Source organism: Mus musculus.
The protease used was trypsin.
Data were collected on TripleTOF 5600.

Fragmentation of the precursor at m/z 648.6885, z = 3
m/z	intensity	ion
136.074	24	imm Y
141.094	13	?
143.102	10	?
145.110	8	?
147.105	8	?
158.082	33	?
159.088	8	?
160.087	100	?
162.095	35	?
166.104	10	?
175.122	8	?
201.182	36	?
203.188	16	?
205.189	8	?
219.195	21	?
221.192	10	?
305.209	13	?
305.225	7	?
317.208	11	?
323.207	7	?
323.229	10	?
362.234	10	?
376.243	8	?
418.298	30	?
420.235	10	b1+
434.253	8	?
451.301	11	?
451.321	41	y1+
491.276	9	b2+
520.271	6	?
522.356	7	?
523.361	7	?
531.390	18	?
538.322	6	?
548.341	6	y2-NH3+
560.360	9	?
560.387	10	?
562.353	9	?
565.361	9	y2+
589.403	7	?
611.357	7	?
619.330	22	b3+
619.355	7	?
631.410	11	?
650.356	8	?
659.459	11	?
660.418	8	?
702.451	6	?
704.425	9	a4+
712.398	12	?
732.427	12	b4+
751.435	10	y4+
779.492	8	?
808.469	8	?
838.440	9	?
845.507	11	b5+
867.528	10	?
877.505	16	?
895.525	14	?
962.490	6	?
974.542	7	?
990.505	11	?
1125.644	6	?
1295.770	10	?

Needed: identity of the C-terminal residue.
Lysine [K].

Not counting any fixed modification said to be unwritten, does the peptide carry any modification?
Modified: yes (an iTRAQ 8-plex tag on the N-terminus and an iTRAQ 8-plex tag on K12).

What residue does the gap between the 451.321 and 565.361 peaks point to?
The two peaks differ by 114.040; this matches asparagine (N), residue mass 114.043.

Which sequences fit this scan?
(itraq8)-DAQILYNAGENK(itraq8), probability 99%

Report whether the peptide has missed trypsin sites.
No missed cleavages.

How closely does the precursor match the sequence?
The calculated m/z is 648.6931, so the error is -7.0 ppm.

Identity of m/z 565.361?
m/z 565.361, ion y2+, the last 2 residues (NK), charge 1+.